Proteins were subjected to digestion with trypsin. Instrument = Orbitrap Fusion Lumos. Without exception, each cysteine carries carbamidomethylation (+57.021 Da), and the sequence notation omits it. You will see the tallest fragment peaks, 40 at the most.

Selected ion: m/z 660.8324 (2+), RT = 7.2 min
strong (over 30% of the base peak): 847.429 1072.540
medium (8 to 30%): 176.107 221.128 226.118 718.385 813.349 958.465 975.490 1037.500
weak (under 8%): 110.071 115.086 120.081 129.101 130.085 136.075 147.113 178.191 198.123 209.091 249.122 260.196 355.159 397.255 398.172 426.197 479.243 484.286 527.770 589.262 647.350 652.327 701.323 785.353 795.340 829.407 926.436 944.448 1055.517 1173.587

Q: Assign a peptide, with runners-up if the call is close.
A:
1. FTPQEAYSHLK	0.99

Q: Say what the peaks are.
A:
- 110.071: immonium H
- 120.081: immonium F
- 129.101: y1-H2O
- 130.085: y1-NH3
- 136.075: immonium Y
- 147.113: y1
- 198.123: PQ-CO internal
- 221.128: a2
- 226.118: PQ internal
- 249.122: b2
- 260.196: y2
- 355.159: PQE internal
- 397.255: y3
- 426.197: PQEA internal
- 479.243: y8-H2O++
- 484.286: y4
- 527.770: y9-H2O++
- 589.262: PQEAY internal
- 647.350: y5
- 718.385: y6
- 847.429: y7
- 958.465: y8-NH3
- 975.490: y8
- 1055.517: y9-NH3
- 1072.540: y9
- 1173.587: y10

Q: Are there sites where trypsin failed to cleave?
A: There are none.

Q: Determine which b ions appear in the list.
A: b2.

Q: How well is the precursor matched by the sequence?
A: That is an error of -0.6 ppm, since the calculated m/z is 660.8328.

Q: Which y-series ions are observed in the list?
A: y1, y2, y3, y4, y5, y6, y7, y8, y9 and y10.